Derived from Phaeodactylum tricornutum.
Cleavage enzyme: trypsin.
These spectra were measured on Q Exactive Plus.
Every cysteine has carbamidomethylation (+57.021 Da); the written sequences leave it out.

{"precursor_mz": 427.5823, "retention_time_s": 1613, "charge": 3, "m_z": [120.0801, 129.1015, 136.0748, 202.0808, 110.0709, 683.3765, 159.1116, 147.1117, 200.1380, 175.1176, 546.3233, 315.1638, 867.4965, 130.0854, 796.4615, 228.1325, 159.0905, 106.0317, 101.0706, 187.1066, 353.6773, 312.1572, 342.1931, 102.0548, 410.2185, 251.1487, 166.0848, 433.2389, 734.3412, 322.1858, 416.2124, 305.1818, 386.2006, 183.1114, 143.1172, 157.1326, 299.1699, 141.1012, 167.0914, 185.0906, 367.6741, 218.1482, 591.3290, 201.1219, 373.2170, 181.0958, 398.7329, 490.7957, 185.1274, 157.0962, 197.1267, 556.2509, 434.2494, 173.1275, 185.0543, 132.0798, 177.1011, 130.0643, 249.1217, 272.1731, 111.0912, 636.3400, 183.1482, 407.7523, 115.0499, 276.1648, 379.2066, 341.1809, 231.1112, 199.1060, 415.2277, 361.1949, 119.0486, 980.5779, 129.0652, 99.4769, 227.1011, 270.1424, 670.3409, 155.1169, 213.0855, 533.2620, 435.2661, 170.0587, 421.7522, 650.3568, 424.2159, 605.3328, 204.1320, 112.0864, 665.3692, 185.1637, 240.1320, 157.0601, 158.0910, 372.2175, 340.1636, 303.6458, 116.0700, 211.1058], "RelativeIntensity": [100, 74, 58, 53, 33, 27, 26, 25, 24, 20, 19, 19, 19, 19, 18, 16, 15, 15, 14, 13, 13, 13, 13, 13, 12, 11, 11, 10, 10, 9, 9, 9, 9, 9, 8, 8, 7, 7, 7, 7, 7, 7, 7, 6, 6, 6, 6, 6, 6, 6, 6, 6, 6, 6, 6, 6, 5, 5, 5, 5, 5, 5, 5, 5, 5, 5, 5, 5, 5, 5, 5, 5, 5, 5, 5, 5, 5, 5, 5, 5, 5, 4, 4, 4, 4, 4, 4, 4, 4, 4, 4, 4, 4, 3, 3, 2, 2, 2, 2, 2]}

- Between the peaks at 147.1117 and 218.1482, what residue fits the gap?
  A residue mass of 71.0371, that of alanine (A), matches the observed gap of 71.0365.

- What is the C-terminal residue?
  Residue: lysine (K).

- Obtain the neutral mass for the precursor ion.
  Take the m/z, subtract 1.00728, multiply what remains by 3, and you get 1279.725 Da.

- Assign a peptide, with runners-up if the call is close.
  VSNLAIHLQSAK (confident, 99%)

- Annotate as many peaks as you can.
  - 101.0706: imm. Q
- 110.0709: imm. H
- 129.1015: y_1-H2O
- 130.0854: y_1-NH3
- 147.1117: y_1
- 159.1116: a_2
- 187.1066: b_2
- 200.1380: y_2-H2O
- 201.1219: y_2-NH3
- 218.1482: y_2
- 299.1699: int(NLA)
- 305.1818: y_3
- 315.1638: int(SNL)
- 322.1858: int(AIH)
- 342.1931: y_6++
- 379.2066: int(HLQ)
- 386.2006: int(SNLA)
- 398.7329: y_7++
- 415.2277: y_4-H2O
- 416.2124: y_4-NH3
- 433.2389: y_4
- 434.2494: y_8++
- 435.2661: int(LAIH)
- 490.7957: y_9++
- 546.3233: y_5
- 591.3290: y_11++
- 665.3692: y_6-H2O
- 683.3765: y_6
- 796.4615: y_7
- 867.4965: y_8
- 980.5779: y_9